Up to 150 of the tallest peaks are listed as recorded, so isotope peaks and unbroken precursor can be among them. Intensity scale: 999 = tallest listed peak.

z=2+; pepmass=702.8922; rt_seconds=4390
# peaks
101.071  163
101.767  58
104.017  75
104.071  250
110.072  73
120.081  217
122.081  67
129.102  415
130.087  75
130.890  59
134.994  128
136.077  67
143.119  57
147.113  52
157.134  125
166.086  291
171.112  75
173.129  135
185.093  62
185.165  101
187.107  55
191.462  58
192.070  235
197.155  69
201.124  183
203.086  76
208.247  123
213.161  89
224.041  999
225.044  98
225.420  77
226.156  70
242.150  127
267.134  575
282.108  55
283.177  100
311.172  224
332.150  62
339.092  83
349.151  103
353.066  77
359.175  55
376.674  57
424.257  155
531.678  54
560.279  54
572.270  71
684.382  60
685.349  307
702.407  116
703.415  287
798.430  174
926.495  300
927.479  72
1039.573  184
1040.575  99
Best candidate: KQDAELIQLVTF
Probability correct: 0.99
Molecular formula: C64H105N15O20; Theoretical neutral mass: 1403.7660 Da; Error: +2.7 ppm; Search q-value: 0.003; From protein: Chemotaxis protein CheW (cheW, A0A2Z6AWN6); Location: 7-18; Organism: Desulfovibrio ferrophilus; Neutral mass: 1403.770 Da
Peaks accounted for: y2 267.134; b6 685.349; b8 926.495; y1 166.086; F immonium 120.081; b9 1039.573; b7 798.430; Q immonium 101.071; b9 iso1 1040.575; b5 572.270

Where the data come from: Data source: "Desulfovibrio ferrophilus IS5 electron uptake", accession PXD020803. Source organism: Desulfovibrio ferrophilus. The sample: strain: IS5; material: whole cells. Digest: trypsin. Recorded on Q Exactive HF.